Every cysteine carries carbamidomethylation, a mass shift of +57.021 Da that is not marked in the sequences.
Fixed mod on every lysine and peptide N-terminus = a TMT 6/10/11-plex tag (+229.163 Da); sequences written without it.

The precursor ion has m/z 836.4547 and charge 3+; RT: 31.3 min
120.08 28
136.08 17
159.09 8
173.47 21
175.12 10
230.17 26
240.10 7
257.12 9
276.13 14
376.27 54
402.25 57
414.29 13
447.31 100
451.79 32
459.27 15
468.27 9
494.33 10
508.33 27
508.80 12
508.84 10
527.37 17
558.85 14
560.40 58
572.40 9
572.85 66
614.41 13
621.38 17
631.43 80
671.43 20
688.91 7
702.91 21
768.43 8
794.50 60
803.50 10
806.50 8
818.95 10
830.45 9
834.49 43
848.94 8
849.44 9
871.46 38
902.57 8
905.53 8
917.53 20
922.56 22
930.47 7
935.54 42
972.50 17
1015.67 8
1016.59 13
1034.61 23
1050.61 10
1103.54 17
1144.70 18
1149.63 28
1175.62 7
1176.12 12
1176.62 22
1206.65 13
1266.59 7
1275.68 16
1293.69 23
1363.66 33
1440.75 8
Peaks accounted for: 175.12 (y1) | 871.46 (y6) | 972.50 (y7) | 1103.54 (y8) | 1363.66 (y10) | 803.50 (b3) | 402.25 (b3 2+) | 902.57 (b4) | 451.79 (b4 2+) | 508.33 (b5 2+) | 1144.70 (b6) | 572.85 (b6 2+) | 621.38 (b7 2+) | 702.91 (b8 2+) | 768.43 (b9 2+) | 818.95 (b10 2+) | 830.45 (prec-H2O 3+) | 136.08 (imm(Y)) | 159.09 (imm(W)) | 230.17 (tag ion)
Match: TKDVIEPYMTPQWWVR
Match confidence: firm
Mods: only the fixed ones; Chemical formula: C112[13C]8H181N25[15N]2O29S; Precursor error: -1.0 ppm; Intensity explained: 32%; Backbone bonds with an ion: 9 of 15

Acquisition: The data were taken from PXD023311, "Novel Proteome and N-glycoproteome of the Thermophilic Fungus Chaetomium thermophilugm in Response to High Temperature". The material is from Thermochaetoides thermophila. Sample conditions: strain: CGMCC 3.17990; material: mycelium; medium: CCM medium; time: 3 days growth; temperature: 30, 50 and 55 °C mixed in one TMT set; fraction: 2. Peptides were generated by digestion with trypsin. The instrument was Q Exactive Plus, and the fragmentation method was HCD.